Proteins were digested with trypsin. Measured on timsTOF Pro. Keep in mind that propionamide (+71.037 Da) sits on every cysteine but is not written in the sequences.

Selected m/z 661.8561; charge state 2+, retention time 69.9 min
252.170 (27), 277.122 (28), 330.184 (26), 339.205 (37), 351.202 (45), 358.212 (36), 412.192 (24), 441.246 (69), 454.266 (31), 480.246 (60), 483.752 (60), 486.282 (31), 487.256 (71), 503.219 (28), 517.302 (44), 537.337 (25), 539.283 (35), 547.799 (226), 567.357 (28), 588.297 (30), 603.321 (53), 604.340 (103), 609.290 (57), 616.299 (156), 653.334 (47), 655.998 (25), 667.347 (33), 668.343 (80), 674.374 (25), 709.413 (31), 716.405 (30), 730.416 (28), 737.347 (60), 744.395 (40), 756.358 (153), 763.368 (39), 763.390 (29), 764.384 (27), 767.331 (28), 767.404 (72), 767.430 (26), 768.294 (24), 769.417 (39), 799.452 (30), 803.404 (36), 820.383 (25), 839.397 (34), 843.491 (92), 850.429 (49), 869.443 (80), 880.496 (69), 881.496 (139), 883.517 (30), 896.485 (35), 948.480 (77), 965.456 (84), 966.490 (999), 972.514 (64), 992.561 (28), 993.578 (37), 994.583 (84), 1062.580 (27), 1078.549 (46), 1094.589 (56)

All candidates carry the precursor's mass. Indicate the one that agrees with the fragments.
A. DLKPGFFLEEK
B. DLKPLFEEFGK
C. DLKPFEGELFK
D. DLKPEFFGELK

B (DLKPLFEEFGK). A count of matched b and y ions gives 7 for A, 13 for B, 7 for C and 7 for D.

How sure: secure
Peak labels: 339.21 is b3-H2O | 351.20 is y3 | 358.21 is int. PLF | 454.27 is b4 | 480.25 is y4 | 483.75 is y8++ | 487.26 is int. PLFE | 539.28 is y9-NH3++ | 547.80 is y9++ | 567.36 is b5 | 604.34 is y10++ | 609.29 is y5 | 616.30 is int. PLFEE | 653.33 is precursor-NH3++ | 756.36 is y6 | 763.37 is int. PLFEEF | 869.44 is y7 | 948.48 is y8-H2O | 966.49 is y8 | 972.51 is b8 | 1094.59 is y9
Probably mixed in: DMIDLEANFEK, 2+, precursor 662.81. Ions: 737.35 is y6 | 850.43 is y7 | 965.46 is y8 | 1078.55 is y9